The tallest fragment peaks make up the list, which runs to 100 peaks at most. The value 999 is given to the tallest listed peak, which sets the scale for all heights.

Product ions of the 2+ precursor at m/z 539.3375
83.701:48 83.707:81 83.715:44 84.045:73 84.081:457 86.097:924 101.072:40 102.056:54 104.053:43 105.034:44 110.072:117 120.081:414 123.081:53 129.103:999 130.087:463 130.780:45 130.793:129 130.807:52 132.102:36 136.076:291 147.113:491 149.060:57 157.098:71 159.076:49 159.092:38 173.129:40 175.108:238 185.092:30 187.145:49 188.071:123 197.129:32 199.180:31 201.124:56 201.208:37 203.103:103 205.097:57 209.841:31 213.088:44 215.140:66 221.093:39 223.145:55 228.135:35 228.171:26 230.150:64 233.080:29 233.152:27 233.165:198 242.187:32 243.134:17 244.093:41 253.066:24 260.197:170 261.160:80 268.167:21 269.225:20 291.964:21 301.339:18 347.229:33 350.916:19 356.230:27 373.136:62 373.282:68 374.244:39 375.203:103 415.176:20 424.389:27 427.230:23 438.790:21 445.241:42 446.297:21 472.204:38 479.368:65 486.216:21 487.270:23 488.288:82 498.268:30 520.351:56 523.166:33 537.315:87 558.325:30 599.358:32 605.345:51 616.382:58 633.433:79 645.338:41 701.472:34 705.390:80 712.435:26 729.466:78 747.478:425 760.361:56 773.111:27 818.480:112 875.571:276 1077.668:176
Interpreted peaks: 147.113 y1; 260.197 y2; 373.282 y3; 520.351 y4; 633.433 y5; 747.478 y6; 374.244 y6++; 875.571 y7; 203.103 b2; 445.241 b4; 558.325 b5; 705.390 b6; 818.480 b7; 129.103 y1-H2O; 130.087 y1-NH3; 242.187 y2-H2O; 185.092 b2-H2O; 427.230 b4-H2O; 175.108 a2; 1077.668 precursor; 228.135 int. NL; 230.150 int. TK; 233.165 int. LF-CO; 261.160 int. LF; 356.230 int. KNL; 375.203 int. NLF; 488.288 int. NLFL; 84.081 immonium K-NH3; 86.097 immonium L/I; 120.081 immonium F
Sequence: TTKNLFLIK [0.99]
Modified residues: none; Chemical formula: C51H88N12O13; Calculated mass: 1076.6594 Da; Explained intensity: 67%; Source protein: NudC domain-containing protein 1 (NUDCD1, Q96RS6); Location: 570-578; Taxon: Homo sapiens; Order not fixed by the main ion series: none

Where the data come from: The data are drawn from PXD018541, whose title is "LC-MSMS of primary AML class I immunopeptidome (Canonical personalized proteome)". This one is from Homo sapiens. The study sought tumor-specific antigens for an anti-leukemia vaccine by deep profiling of MHC class I-presented peptides from primary acute myeloid leukemia samples of 19 patients. Immunopeptidomes were searched against personalized canonical proteomes derived from each patient's RNA sequencing. One patient sample was expanded as a xenograft tumor in immunodeficient mice. Sample details: material: leukemic blasts; clinical group: acute myeloid leukemia; extract: MHC class I peptides. No protease digestion was performed before the peptides were measured. These spectra were measured on Q Exactive HF.